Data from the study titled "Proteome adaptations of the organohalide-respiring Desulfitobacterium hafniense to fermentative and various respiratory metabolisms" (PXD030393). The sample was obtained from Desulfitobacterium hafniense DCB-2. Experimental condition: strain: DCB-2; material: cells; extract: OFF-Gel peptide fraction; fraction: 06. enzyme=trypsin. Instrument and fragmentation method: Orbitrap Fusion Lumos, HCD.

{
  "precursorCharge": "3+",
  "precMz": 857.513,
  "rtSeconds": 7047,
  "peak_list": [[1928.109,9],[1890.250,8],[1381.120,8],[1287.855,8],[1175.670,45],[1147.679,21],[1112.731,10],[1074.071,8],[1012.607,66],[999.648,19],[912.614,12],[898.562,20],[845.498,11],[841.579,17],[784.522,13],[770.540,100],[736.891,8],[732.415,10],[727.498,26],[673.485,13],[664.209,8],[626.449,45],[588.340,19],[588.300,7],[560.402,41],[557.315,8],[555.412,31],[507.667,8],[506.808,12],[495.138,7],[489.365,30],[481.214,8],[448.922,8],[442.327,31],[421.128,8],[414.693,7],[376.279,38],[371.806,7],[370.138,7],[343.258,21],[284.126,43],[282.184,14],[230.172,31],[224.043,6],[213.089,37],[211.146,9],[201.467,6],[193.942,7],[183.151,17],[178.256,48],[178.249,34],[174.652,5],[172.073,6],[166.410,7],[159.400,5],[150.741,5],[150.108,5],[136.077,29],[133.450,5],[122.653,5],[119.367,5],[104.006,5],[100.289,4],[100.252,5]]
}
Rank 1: (tmt)-IVLATGNNYPDALSAAPLALK(tmt)
Reliability: 99%
Runners-up: none
PTMs: a TMT 6/10/11-plex tag on the N-terminus and a TMT 6/10/11-plex tag on K21
Elemental formula: C112[13C]8H198N26[15N]2O33
Calculated monoisotopic mass: 2569.4885 Da
Share of listed intensity explained: 70%
Cleavages seen: 18 of 20
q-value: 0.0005
From protein: Ig domain protein group 2 domain protein (Dhaf_4476, B8FWI0)
Taxon: Desulfitobacterium hafniense
Labelled peaks:
136.08,immonium Y
172.07,internal GN
183.15,internal PL-CO
211.15,internal PL
213.09,internal PD
230.17,tag ion
282.18,internal APL
284.13,internal PDA
343.26,b1
376.28,y1
442.33,b2
489.37,y2
555.41,b3
560.40,y3
626.45,b4
673.49,y4
727.50,b5
770.54,y5
784.52,b6
841.58,y6
898.56,b7
912.61,y7
999.65,y8
1012.61,b8
1112.73,y9
1147.68,a9
1175.67,b9